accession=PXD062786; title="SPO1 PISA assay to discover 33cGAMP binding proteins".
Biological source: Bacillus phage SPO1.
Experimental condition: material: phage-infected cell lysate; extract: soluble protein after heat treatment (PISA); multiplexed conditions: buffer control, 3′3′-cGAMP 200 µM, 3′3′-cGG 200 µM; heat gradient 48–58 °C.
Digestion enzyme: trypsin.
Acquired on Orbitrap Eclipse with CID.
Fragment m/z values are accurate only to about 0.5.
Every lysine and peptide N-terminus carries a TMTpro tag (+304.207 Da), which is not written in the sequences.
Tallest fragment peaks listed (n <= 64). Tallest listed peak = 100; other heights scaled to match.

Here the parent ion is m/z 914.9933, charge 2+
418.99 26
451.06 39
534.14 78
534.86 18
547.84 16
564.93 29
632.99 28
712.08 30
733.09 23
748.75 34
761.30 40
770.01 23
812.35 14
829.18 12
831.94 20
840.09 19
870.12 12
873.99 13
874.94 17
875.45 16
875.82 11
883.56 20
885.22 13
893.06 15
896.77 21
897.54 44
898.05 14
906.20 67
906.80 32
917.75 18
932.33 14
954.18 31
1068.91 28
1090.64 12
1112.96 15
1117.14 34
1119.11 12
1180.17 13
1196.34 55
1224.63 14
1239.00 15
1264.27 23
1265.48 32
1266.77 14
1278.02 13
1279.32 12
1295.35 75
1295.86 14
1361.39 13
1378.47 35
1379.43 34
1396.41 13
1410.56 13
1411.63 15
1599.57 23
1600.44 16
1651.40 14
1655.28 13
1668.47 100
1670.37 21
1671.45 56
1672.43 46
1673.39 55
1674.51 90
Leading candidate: NDVQNNQFNK
Confidence: 99%
Modifications: only the fixed ones
Monoisotopic mass: 1827.9725 Da
Mass error: -0.2 ppm
Bonds covered: 9 of 9
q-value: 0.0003
Residues whose order the peaks leave open: none
Assignments:
b1 418.99
y1 451.06
b2 534.14
y6++ 534.86
y2 564.93
b3 632.99
y3 712.08
a4 733.09
b4 761.30
y4 840.09
prec-H2O++ 906.20
prec-NH3++ 906.80
y5 954.18
b7 1117.14
y7 1196.34
b8 1264.27
y8 1295.35
b9-NH3 1361.39
b9 1378.47
b9 iso1 1379.43
y9 1410.56